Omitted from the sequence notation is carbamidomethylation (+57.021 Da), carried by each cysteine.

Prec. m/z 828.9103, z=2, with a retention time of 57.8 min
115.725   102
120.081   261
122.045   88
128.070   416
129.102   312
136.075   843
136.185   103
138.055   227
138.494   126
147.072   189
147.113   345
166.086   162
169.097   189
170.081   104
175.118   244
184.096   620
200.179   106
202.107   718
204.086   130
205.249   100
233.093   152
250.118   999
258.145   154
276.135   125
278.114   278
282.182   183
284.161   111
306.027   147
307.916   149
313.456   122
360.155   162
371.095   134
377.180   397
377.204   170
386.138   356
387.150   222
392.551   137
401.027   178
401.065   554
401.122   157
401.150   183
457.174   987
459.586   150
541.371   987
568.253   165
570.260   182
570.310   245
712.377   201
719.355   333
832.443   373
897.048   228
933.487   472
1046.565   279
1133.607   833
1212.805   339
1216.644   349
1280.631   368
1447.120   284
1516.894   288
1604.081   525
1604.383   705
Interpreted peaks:
mz,ion
147.113,y1
377.204,y3
719.355,y6
832.443,y7
933.487,y8
1046.565,y9
1133.607,y10
278.114,b2
377.180,b3
1280.631,b11
129.102,y1-H2O
258.145,y2-H2O
1216.644,y11-CH4SO
360.155,b3-NH3
250.118,a2
136.075,immonium Y
Suggested sequence: NYVM(ox)SLTINDLTEK
Confidence in the match: firm, 99%
Calculated mass: 1655.8076 Da | Precursor error: -1.0 ppm | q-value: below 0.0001 | Neutral mass: 1655.806 Da | Order not shown by the fragments: N1-Y2, N9-L11, T12-E13

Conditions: The sample derives from Schistosoma mansoni. Conditions of this sample: material: esophageal fragment of adult worm; time: adult, 45 days after mouse infection. The proteins had been digested by trypsin. Analysis was carried out on Q Exactive HF.